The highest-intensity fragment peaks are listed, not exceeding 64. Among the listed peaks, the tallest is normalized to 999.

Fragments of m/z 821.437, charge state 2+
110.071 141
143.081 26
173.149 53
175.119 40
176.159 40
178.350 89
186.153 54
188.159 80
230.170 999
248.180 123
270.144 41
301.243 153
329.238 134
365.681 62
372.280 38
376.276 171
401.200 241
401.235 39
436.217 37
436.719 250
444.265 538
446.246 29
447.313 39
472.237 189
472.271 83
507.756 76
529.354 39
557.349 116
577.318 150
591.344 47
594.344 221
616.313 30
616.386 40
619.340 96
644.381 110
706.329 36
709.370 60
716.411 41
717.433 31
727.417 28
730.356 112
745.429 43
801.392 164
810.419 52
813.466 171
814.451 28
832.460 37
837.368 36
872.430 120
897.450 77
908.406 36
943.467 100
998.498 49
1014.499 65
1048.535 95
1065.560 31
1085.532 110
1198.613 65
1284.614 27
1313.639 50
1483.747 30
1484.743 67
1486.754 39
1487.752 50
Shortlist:
* (+229.16)-VDLSTSTDW(+31.99)K(+229.16) (prob. 0.90)
Monoisotopic mass: 1640.8663 Da | Matched intensity: 53% | Backbone bonds with an ion: 9 of 9 | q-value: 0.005 | Measured neutral mass: 1640.859 Da | Order taken from the database: none
Fragment ions: [(230.17, "cleaved tag"), (301.24, "a1"), (329.24, "b1"), (376.28, "y1"), (444.27, "b2"), (529.35, "a3"), (557.35, "b3"), (577.32, "y2-NH3"), (594.34, "y2"), (616.39, "a4"), (644.38, "b4"), (709.37, "y3"), (717.43, "a5"), (727.42, "b5-H2O"), (745.43, "b5"), (810.42, "y4"), (814.45, "b6-H2O"), (832.46, "b6"), (897.45, "y5"), (998.50, "y6"), (1048.54, "b8"), (1085.53, "y7"), (1198.61, "y8"), (1313.64, "y9")]

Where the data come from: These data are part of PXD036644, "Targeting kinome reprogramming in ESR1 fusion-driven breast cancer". The study's record names Homo sapiens and Mus musculus. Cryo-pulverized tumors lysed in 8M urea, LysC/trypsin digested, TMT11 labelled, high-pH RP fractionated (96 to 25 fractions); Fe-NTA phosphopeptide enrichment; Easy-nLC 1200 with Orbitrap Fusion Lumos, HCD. Sample conditions: material: patient-derived xenograft tumor; clinical group: ER-positive breast cancer; fraction: 04. The proteins had been digested by trypsin. Fragmentation method: HCD.